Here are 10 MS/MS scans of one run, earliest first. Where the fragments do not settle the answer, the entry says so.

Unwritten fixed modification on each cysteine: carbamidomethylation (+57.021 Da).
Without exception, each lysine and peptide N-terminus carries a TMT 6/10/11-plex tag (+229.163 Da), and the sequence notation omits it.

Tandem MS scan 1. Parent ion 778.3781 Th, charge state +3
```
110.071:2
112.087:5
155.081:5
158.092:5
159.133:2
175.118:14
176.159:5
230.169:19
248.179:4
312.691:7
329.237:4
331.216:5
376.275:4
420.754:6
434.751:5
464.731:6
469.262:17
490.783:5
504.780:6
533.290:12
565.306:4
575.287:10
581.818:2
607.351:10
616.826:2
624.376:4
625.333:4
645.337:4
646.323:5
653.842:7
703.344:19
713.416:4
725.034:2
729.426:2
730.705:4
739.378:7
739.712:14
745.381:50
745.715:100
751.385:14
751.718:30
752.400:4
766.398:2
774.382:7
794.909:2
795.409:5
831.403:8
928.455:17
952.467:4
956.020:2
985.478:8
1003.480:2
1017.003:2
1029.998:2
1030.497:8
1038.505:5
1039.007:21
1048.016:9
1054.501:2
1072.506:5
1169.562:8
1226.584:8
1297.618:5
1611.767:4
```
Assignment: THRPFS(ph)AGPSGPGAGAGGAGGTR picked at isotope +1, 99%
Explained intensity: 70% | Measured neutral mass: 2332.112 Da (M+1 peak) | Stretches of unproven order: H2-R3, P4-F5, G17-T22
Peak identities:
precursor-98^3 M+1: 745.715
precursor-98^3: 745.381
whole tag: 230.169
y9: 703.344
y12: 928.455
b6-98^2: 469.262
y1: 175.118
b8-98^2: 533.290
y7: 575.287
b3-17: 607.351
y11: 831.403
y15: 1169.562
y13: 985.478
y16: 1226.584
b11-98^2: 653.842
y10: 774.382
b3^2: 312.691
b7-98^2: 504.780
y12^2: 464.731
b5^2: 434.751
imm(R-17): 112.087
y17: 1297.618
y14: 1072.506
b15-98^2 M+1: 795.409
y8: 646.323
y1-17: 158.092
b1: 331.216
GP internal: 155.081
b10-98^2: 625.333
b3: 624.376
y22-98^2: 952.467
b14-18: 1611.767
b15-98^2: 794.909
y14-18: 1054.501
b9-98^2: 581.818
b14-98^2: 766.398
imm(H): 110.071

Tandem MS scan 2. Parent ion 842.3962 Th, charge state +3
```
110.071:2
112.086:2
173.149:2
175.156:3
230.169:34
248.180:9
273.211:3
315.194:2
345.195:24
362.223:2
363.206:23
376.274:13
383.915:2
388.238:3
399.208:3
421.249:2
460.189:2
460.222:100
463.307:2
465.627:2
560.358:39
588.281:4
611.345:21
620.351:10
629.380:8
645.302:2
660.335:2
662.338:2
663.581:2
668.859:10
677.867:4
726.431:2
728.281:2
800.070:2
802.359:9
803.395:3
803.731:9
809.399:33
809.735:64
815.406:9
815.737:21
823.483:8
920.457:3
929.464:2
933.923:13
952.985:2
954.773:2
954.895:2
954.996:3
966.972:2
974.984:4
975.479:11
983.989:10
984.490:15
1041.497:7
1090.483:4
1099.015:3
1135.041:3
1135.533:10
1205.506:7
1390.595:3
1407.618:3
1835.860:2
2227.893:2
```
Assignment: DN(deam)QGT(ph)QTDDAGGGRPPSPSK picked at isotope +1, 90%
Explained intensity: 70% | Measured neutral mass: 2524.167 Da (M+1 peak) | Stretches of unproven order: T5-D8, A10-R14, P15-S17
Peak identities:
b2: 460.222
precursor-98^3 M+1: 809.735
y3: 560.358
whole tag: 230.169
precursor-98^3: 809.399
b1: 345.195
y11-18^2: 611.345
y18-98^2 M+1: 984.490
y1: 376.274
b17-98^2: 933.923
y12-18^2: 668.859
y18-98^2: 983.989
y11^2: 620.351
y6-18: 823.483
y4-18: 629.380
y19-98^2: 1041.497
y19^2: 1090.483
b3: 588.281
y12^2: 677.867
y2: 463.307
y4-18^2: 315.194
b4: 645.302
y6^2: 421.249
imm(R-17): 112.086
y5-18: 726.431

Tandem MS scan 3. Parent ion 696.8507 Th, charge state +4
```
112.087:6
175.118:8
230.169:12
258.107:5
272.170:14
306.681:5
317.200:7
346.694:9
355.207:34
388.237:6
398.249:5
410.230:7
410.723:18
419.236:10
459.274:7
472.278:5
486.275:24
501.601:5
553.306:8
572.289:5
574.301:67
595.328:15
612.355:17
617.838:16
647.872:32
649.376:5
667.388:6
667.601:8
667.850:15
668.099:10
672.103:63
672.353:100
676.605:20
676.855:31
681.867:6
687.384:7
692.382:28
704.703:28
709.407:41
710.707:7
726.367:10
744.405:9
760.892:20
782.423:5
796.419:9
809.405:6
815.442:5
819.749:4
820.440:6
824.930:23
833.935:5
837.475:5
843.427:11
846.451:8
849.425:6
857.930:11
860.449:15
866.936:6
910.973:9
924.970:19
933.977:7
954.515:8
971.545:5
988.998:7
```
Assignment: SAADLGARPPS(ph)AGTGAGAEQPPSRPR picked at isotope +1, 99%
Explained intensity: 71% | Measured neutral mass: 2783.374 Da (M+1 peak) | Stretches of unproven order: P9-S11, A12-E19, P22-R24
Peak identities:
precursor-98^4 M+1: 672.353
b4: 574.301
precursor-98^4: 672.103
y6: 709.407
y6^2: 355.207
y6-17: 692.382
b8^2: 486.275
b17-98^2: 824.930
b19-98^2: 924.970
y7-17^2: 410.723
y5: 612.355
b11-98^2: 617.838
y5-17: 595.328
b18-98^2: 860.449
y2: 272.170
whole tag: 230.169
y18-98^2: 857.930
y7^2: 419.236
y15^2: 726.367
b16-98^2: 796.419
b6: 744.405
y6-17^2: 346.694
y1: 175.118
b8-17: 954.515
b20-98^2: 988.998
y7-18^2: 410.230
b1: 317.200
b5: 687.384
b3: 459.274
y7-17: 820.440
b13-98^2: 681.867
y17-98^2: 809.405
b2: 388.237
imm(R-17): 112.087
b7: 815.442
y5^2: 306.681
LGAR internal: 398.249
b8: 971.545
EQ internal: 258.107

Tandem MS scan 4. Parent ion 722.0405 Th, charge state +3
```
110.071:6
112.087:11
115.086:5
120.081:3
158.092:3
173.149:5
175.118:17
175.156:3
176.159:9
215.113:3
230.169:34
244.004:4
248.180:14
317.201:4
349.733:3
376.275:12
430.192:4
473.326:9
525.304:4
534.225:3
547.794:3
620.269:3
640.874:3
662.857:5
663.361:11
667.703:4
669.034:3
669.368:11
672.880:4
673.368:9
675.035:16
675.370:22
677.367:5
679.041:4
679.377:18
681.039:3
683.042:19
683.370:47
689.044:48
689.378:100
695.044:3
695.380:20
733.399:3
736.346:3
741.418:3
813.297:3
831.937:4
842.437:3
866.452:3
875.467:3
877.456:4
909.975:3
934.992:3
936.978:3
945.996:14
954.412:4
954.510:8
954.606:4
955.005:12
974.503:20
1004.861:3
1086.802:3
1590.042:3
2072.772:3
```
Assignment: SS(ph)AGARPPRPGSSPVAFGR picked at isotope +1, 85% or S(ph)SAGARPPRPGSSPVAFGR picked at isotope +1, 5%
Explained intensity: 44% | Measured neutral mass: 2163.100 Da (M+1 peak) | Stretches of unproven order: S2-R6, P7-R9, G11-S12, S13-G18
Peak identities for the first candidate:
precursor-98^3 M+1: 689.378
precursor-98^3: 689.044
whole tag: 230.169
y10: 974.503
y1: 175.118
y13^2 M+1: 663.361
imm(R-17): 112.087
y13^2: 662.857
b1: 317.201
y9: 877.456
y17-17^2: 831.937
imm(F): 120.081
b6-98: 741.418
y2-17: 215.113
y7: 733.399
y1-17: 158.092

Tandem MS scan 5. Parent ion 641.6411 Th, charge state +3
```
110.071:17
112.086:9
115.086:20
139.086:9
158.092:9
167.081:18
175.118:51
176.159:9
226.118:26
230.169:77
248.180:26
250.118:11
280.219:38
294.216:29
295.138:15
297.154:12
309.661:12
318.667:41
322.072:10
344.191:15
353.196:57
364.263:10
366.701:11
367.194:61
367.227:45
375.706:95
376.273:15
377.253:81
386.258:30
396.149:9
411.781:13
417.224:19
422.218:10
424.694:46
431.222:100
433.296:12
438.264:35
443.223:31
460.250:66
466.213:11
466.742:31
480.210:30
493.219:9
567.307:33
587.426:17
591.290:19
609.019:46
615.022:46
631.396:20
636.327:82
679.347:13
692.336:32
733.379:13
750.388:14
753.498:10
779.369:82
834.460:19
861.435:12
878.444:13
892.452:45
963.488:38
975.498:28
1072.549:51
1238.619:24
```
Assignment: HAES(ph)PQALSTMPSTR picked at isotope +1, 99%
Explained intensity: 51% | Measured neutral mass: 1921.901 Da (M+1 peak) | Stretches of unproven order: S4-Q6, P12-T14
Peak identities:
b6-98^2: 431.222
y7: 779.369
b4-98: 636.327
whole tag: 230.169
y4: 460.250
b5-98^2: 367.194
y1: 175.118
y8: 892.452
b1: 367.227
b4-98^2: 318.667
y9: 963.488
b2: 438.264
b3: 567.307
y6: 692.336
b7-98^2: 466.742
y4-17: 443.223
b6^2: 480.210
PQ internal: 226.118
y5: 591.290
imm(H): 110.071
b5-98: 733.379
b6-98: 861.435
PQA internal: 297.154
imm(R-17): 112.086
y1-17: 158.092

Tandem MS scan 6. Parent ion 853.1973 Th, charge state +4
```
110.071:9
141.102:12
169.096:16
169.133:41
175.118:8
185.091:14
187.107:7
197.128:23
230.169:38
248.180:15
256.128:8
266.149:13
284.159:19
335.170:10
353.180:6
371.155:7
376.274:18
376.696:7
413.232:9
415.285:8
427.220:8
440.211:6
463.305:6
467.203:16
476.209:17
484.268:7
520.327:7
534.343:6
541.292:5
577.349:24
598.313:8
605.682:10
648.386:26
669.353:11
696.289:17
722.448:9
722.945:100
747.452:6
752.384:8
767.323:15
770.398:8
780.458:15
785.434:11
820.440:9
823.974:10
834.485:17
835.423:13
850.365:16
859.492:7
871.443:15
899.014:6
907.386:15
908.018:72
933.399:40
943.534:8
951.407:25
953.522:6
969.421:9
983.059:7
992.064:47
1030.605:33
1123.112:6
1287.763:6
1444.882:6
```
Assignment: GGS(ph)AGGATTPVSSSPAPASN(deam)GKPVSVAGGSK picked at isotope +1, 90%
Explained intensity: 79% | Measured neutral mass: 3408.760 Da (M+1 peak) | Stretches of unproven order: G1-G6, P10-S14, G21-K22, P23-V24
Peak identities:
y11^2: 722.945
y15^2: 908.018
y17^2: 992.064
PV-28 internal: 169.133
whole tag: 230.169
y9: 1030.605
y5: 648.386
b9-18: 951.407
y4: 577.349
PV internal: 197.128
PVS internal: 284.159
y1: 376.274
y7: 834.485
b6: 696.289
PA internal: 169.096
b8-18: 850.365
b9-98: 871.443
b7: 767.323
y12^2: 780.458
SP internal: 185.091
PAP internal: 266.149
PA-28 internal: 141.102
PASN(deam)GK internal: 785.434
b7-98: 669.353
y13^2: 823.974
y15^3: 605.682
b9: 969.421
b3-98: 413.232
SPA internal: 256.128
b8-98: 770.398
b6-98: 598.313
GK internal: 415.285
y16^2: 943.534
y17-18^2: 983.059
VS internal: 187.107
b4-98: 484.268
PASN(deam) internal: 371.155
y14^2: 859.492
y3: 520.327
y15-18^2: 899.014
y6: 747.452
y11: 1444.882
SPAP internal: 353.180
y2: 463.305
b5-98: 541.292

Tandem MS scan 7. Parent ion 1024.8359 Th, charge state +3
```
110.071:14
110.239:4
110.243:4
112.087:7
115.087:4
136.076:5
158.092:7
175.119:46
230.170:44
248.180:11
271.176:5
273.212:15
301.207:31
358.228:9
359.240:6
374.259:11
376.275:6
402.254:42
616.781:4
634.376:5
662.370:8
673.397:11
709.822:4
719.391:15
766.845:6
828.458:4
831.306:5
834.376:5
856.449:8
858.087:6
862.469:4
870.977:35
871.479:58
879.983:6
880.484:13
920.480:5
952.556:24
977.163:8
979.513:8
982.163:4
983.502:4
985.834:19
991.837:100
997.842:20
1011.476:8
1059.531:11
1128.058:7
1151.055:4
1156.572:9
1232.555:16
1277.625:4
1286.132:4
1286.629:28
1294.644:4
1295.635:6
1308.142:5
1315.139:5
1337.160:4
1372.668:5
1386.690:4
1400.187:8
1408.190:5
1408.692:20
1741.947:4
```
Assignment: ATPYGHCTDGQ(deam)GGYVARPLS(ph)GSAVALR picked at isotope +1, 65% or ATPYGHCTDGQGGYVARPLS(ph)GSAVALR picked at isotope +2, 25%
Measured neutral mass: 3071.486 Da (M+1 peak)
Peak identities for the first candidate:
precursor-98^3: 991.837
y1: 175.119
whole tag: 230.170
b2: 402.254
b1: 301.207
y25-98^2: 1286.629
y10-98: 952.556
b9: 1232.555
a1: 273.212
b5: 719.391
imm(H): 110.071
y21-98^2: 1059.531
a2: 374.259
y7: 673.397
y23-98^2: 1156.572
b26-98^2: 1400.187
b4: 662.370
b17^2: 1011.476
b6: 856.449
y20-98^2: 979.513
y22-98^2: 1128.058
imm(R-17): 112.087
y1-17: 158.092
y3: 359.240
a4: 634.376
y2-17: 271.176
imm(Y): 136.076
b20-98^2: 1151.055
b9^2: 616.781
a6: 828.458

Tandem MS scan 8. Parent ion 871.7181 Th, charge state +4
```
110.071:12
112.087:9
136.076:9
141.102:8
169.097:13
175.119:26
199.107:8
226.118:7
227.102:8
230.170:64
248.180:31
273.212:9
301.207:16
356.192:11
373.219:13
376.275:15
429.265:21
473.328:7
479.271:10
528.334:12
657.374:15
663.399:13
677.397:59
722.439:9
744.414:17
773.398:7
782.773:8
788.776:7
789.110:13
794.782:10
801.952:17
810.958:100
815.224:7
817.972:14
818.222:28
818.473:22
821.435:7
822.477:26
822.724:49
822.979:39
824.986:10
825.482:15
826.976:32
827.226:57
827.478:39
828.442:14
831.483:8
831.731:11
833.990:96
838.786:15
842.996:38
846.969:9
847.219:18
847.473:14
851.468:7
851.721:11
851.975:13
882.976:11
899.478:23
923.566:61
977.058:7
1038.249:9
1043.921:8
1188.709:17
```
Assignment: AQVEGGGAPKPST(ph)PPAGRPVS(ph)PLLQVPTR picked at isotope +1, 75% or AQVEGGGAPKPS(ph)TPPAGRPVS(ph)PLLQVPTR picked at isotope +1, 10%
Measured neutral mass: 3482.843 Da (M+1 peak)
Peak identities for the first candidate:
b13-98^2: 810.958
y16-98^2: 833.990
whole tag: 230.170
y8: 923.566
b10^2: 677.397
y1: 175.119
b8: 899.478
b2: 429.265
precursor-98^4 M+1: 847.219
y11-98: 1188.709
b1: 301.207
b4: 657.374
b7: 828.442
precursor-98^4 M+2: 847.473
y3: 373.219
b3: 528.334
y16^2: 882.976
y3-17: 356.192
PPAGR internal: 479.271
precursor-98^4: 846.969
imm(R-17): 112.087
a1: 273.212
GAP internal: 226.118

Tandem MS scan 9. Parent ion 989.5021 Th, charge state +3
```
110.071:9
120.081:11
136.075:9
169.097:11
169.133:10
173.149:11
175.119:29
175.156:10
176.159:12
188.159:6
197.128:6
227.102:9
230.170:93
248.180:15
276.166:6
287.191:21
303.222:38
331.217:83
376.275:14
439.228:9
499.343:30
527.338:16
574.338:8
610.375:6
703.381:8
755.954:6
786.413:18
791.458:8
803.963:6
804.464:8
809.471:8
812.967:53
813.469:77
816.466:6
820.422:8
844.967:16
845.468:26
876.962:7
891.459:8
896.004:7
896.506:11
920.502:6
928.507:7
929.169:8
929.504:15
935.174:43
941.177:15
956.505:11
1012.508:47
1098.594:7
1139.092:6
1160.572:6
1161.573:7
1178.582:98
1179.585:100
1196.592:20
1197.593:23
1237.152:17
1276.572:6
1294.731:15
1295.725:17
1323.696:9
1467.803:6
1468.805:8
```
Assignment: TPVM(ox)AQLETKDPS(ph)PESFIYTR picked at isotope +2, 90%
Explained intensity: 53% | Measured neutral mass: 2965.484 Da (M+2 peak) | Stretches of unproven order: P2-V3, M4-D11, P12-S13, P14-E15, S16-I18
Peak identities:
y10-98 M+1: 1179.585
y10-98: 1178.582
whole tag: 230.170
b1: 331.217
y8: 1012.508
a1: 303.222
a3: 499.343
y1: 175.119
b11^2 M+1: 845.468
y6: 786.413
b11^2: 844.967
b3: 527.338
imm(F): 120.081
y3: 439.228
imm(Y): 136.075
TKD internal: 574.338
b6-64: 809.471
ETKD internal: 703.381
b4-64: 610.375
y2: 276.166

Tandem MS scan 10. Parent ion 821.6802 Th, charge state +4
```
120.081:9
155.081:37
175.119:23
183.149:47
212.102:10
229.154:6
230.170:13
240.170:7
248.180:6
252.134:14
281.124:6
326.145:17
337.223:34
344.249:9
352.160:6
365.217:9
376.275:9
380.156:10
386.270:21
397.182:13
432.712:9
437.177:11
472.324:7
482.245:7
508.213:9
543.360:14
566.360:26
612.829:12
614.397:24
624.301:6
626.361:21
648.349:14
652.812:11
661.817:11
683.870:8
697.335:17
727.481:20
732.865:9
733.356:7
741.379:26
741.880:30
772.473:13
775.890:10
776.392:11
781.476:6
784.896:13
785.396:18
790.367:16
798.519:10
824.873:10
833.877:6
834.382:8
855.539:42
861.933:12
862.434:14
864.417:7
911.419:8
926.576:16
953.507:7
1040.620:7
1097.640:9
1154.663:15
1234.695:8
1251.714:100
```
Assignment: RPT(ph)AEVGTGSGAADSPGPIPGGNAGALAAALLR picked at isotope +2, 98%
Explained intensity: 75% | Measured neutral mass: 3282.692 Da (M+2 peak) | Stretches of unproven order: P2-E5, G7-G11, A13-D14, P16-I19, A30-L32
Peak identities:
y14: 1251.714
y9: 855.539
PG internal: 155.081
b14-98^2 M+1: 741.880
b14-98^2: 741.379
b3-98: 566.360
y6: 614.397
y1: 175.119
y14^2: 626.361
b1: 386.270
y7: 727.481
b15-98^2 M+1: 785.396
PGGN internal: 326.145
b12^2: 697.335
y10: 926.576
b14^2: 790.367
y13: 1154.663
b17-98^2 M+1: 862.434
PGP internal: 252.134
b12-98^2: 648.349
y5: 543.360
whole tag: 230.170
PGGNA internal: 397.182
b15-98^2: 784.896
b17-98^2: 861.933
b11-98^2: 612.829
b11^2: 661.817
b11-18^2: 652.812
PGG internal: 212.102
y8: 798.519
b15-18^2: 824.873
PGPI internal: 365.217
y12: 1097.640
b5^2: 432.712
b15^2 M+1: 834.382
y14-17: 1234.695
b13-98^2: 683.870
b5: 864.417
y4: 472.324
y11: 1040.620
b6^2: 482.245
b10-18^2: 624.301
b15^2: 833.877

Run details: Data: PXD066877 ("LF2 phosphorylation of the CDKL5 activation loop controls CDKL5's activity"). Sample: Chlamydomonas reinhardtii. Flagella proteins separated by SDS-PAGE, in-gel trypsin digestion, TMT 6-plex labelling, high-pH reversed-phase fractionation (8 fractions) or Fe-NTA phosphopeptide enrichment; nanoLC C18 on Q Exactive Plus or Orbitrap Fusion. Experimental condition: method: TMT 6-plex, Q Exactive Plus. Digestion of the proteins employed trypsin. Fragmentation technique: HCD.